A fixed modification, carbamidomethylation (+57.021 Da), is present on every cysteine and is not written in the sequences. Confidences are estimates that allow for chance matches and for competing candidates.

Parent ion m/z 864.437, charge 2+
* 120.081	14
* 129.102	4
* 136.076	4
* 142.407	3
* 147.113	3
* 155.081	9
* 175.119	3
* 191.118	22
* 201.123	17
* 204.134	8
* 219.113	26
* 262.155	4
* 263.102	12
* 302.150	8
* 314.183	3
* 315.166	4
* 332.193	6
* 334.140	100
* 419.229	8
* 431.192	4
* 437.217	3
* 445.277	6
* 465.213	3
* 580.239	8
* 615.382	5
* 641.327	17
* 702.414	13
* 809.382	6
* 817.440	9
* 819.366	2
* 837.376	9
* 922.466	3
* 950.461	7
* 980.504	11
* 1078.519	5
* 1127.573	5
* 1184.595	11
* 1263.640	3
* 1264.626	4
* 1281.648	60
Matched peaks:
ion	m/z
F immonium	120.081
y1-H2O	129.102
Y immonium	136.076
y1	147.113
PG internal	155.081
a2	191.118
y2	204.134
b2	219.113
FD internal	263.102
PGF internal	302.150
y3-H2O	314.183
y3-NH3	315.166
y3	332.193
b3	334.140
y4	445.277
PGFY internal	465.213
PGFYD internal	580.239
y6	615.382
y12²⁺	641.327
y7	702.414
y8	817.440
y9	980.504
y10	1127.573
y11	1184.595
y12-H2O	1263.640
y12-NH3	1264.626
y12	1281.648
Suggested sequence: AFDIPGFYDSGLLQGK
Chance of being right: 99%
Elemental formula: C81H118N18O24 | Calculated mass: 1726.8566 Da | Share of listed intensity explained: 83% | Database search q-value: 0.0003 | Protein match: Ribosyldihydronicotinamide dehydrogenase [quinone] (NQO2, P16083) | Location: 126-141 | Termini: one end was not made by the enzyme | Order not fixed by the main ion series: A1-F2, G11-L12

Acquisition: Sample organism: Homo sapiens. The sample: strain: MOLM-14; material: cells; genotype: NRAS G12C; extract: multiplexed kinase inhibitor bead enrichment. Proteolysis was carried out with trypsin. Instrument = Q Exactive HF; fragmentation = HCD.